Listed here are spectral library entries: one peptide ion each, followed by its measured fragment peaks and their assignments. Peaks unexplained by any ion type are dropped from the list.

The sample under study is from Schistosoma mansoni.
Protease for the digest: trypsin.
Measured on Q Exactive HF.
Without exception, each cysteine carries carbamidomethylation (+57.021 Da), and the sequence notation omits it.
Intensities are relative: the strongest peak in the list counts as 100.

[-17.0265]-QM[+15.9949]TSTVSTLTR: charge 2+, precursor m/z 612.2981
-----
86.097  58 [immonium L/I]
101.071  7 [immonium Q]
175.118  28 [y1]
259.075  29 [b2]
360.121  45 [b3]
429.145  5 [b4-H2O]
490.298  11 [y4]
530.191  9 [b5-H2O]
577.330  100 [y5]
676.396  40 [y6]
777.443  63 [y7]
864.474  28 [y8]
-----
Confidence in the match: almost certain

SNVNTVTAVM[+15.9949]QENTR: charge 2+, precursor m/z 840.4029
-----
175.119  14 [y1]
185.055  3 [b2-NH3]
202.082  45 [b2]
297.155  5 [int. VNT-H2O]
301.150  10 [b3]
315.166  6 [int. VNT]
390.209  4 [y3]
498.230  6 [b5-H2O]
516.239  6 [b5]
730.347  7 [y6-CH4SO]
794.346  23 [y6]
829.415  21 [y7-CH4SO]
893.420  10 [y7]
900.451  11 [y8-CH4SO]
964.443  14 [y8]
1001.501  100 [y9-CH4SO]
1065.495  76 [y9]
1100.568  27 [y10-CH4SO]
1315.658  13 [y12-CH4SO]
1379.657  10 [y12]
-----
Confidence in the match: almost certain

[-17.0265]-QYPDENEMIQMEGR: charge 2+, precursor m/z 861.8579
-----
136.075  24 [immonium Y]
175.119  17 [y1]
185.093  8 [int. PD-CO]
213.086  50 [int. PD]
232.140  42 [y2]
342.129  53 [int. PDE]
361.183  31 [y3]
375.134  9 [int. NEM]
456.174  15 [int. PDEN]
487.184  8 [b4]
492.223  52 [y4]
585.215  22 [int. PDENE]
603.252  16 [y5-NH3]
620.279  85 [y5]
733.366  100 [y6]
859.308  51 [b7]
864.404  84 [y7]
993.451  28 [y8]
1107.491  95 [y9]
1236.531  20 [y10]
1351.562  24 [y11]
-----
Confidence in the match: almost certain

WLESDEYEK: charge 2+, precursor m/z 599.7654
-----
84.044  8 [immonium E-H2O]
84.081  15 [immonium K-NH3]
86.097  29 [immonium L/I]
88.039  5 [immonium D]
102.055  8 [immonium E]
130.086  11 [y1-NH3]
136.075  25 [immonium Y]
147.112  26 [y1]
159.091  53 [immonium W]
245.077  10 [int. DE]
258.144  11 [y2-H2O]
272.175  50 [a2]
276.155  5 [y2]
293.113  7 [int. EY]
314.098  5 [int. ESD-H2O]
332.108  10 [int. ESD]
439.218  21 [y3]
568.260  19 [y4]
683.287  7 [y5]
770.319  47 [y6]
881.352  25 [y7-H2O]
899.361  100 [y7]
1012.445  41 [y8]
-----
Confidence in the match: almost certain